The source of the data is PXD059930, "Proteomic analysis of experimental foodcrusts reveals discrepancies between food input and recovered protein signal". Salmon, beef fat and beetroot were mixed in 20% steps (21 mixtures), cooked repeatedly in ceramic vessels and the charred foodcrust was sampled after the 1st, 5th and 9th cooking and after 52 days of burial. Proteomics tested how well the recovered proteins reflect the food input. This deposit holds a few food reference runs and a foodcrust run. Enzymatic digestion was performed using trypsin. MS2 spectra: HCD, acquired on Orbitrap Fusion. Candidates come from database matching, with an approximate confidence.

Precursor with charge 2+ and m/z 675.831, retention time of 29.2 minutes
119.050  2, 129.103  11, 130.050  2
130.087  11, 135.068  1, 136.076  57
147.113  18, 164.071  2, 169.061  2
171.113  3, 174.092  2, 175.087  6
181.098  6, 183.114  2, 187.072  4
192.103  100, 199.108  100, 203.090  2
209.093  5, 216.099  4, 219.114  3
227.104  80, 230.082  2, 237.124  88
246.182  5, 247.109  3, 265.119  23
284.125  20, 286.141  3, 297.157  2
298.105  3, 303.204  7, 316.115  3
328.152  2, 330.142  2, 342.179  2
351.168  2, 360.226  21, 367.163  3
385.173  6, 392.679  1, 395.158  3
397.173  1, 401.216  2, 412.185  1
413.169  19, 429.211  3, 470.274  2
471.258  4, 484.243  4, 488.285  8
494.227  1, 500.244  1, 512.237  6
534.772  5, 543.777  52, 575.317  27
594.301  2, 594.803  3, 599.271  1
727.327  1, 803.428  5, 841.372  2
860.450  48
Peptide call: YTPEGEVSQGGVK (confidence 99%)
Modifications: none | Calculated mass: 1349.6463 Da | Matched intensity: 81% | Backbone bonds with an ion: 10 of 12 | Protein: Calcium-transporting ATPase (atp2a1l, A0A1S3NFL1) | Position in protein: 389-401 | Neutral mass: 1349.647 Da
Peak labels: 147.113 [y1+ +K], 246.182 [y2+ +V], 303.204 [y3+ +G], 360.226 [y4+ +G], 488.285 [y5+ +Q], 575.317 [y6+ +S], 803.428 [y8+ +EV], 860.450 [y9+ +G], 543.777 [y11++ +PE], 594.301 [y12++ +T], 265.119 [b2+ +YT], 129.103 [y1-H2O+], 130.087 [y1-NH3+], 471.258 [y5-NH3+], 534.772 [y11-H2O++], 247.109 [b2-H2O+], 237.124 [a2+], 169.061 [int EG-H2O], 171.113 [int TP-CO], 181.098 [int TP-H2O], 187.072 [int EG], 199.108 [int TP], 209.093 [int PE-H2O], 216.099 [int SQ], 227.104 [int PE], 284.125 [int PEG], 286.141 [int GEV], 298.105 [int EGE-H2O], 316.115 [int EGE], 328.152 [int TPE], 330.142 [int SQGG], 342.179 [int QGGV], 385.173 [int TPEG], 413.169 [int PEGE], 512.237 [int PEGEV], 599.271 [int PEGEVS], 136.076 [immonium Y], 594.803 [y12++ M+1]